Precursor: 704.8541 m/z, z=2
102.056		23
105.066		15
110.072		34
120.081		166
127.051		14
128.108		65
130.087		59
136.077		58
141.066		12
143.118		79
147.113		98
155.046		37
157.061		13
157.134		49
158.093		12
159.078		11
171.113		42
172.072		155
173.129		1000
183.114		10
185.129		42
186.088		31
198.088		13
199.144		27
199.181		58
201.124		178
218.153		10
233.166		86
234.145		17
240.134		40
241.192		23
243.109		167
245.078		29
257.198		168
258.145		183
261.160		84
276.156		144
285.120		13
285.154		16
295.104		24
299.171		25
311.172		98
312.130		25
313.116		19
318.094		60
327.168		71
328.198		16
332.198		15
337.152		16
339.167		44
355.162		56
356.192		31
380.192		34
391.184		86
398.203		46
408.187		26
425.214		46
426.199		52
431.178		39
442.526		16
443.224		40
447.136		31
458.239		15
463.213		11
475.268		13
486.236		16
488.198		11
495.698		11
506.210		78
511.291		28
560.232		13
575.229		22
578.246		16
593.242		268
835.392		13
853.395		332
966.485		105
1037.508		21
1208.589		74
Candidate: SIGNAIFLSDDEK
Certainty: very strong, 99%
Other candidates: none
Matched intensity: 78%
Source protein: Tryptophan--tRNA ligase (trpS, A0A0B7GX31)
Residues: 201-213
Observed mass: 1407.694 Da
Assigned peaks: 102.056 is E immonium | 120.081 is F immonium | 130.087 is y1-NH3 | 143.118 is int. IG-CO | 147.113 is y1 | 157.134 is int. AI-CO | 158.093 is int. NA-CO | 171.113 is int. IG | 172.072 is int. GN | 173.129 is a2 | 183.114 is b2-H2O | 185.129 is int. AI | 186.088 is int. NA | 201.124 is b2 | 233.166 is int. IF-CO | 240.134 is b3-H2O | 243.109 is int. GNA | 245.078 is int. DE | 258.145 is b3 | 261.160 is int. IF | 276.156 is y2 | 285.154 is int. IGN | 299.171 is int. NAI | 318.094 is int. SDD | 332.198 is int. AIF | 355.162 is b4-NH3 | 356.192 is int. IGNA | 391.184 is y3 | 425.214 is b5-H2O | 426.199 is b5-NH3 | 431.178 is int. LSDD | 443.224 is b5 | 447.136 is int. SDDE | 488.198 is y4-H2O | 506.210 is y4 | 575.229 is y5-H2O | 593.242 is y5 | 835.392 is y7-H2O | 853.395 is y7 | 966.485 is y8 | 1037.508 is y9 | 1208.589 is y11

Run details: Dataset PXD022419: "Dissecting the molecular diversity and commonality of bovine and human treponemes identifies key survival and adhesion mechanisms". The sample: material: cell pellet. Proteolytic enzyme: trypsin. Acquired on Q Exactive.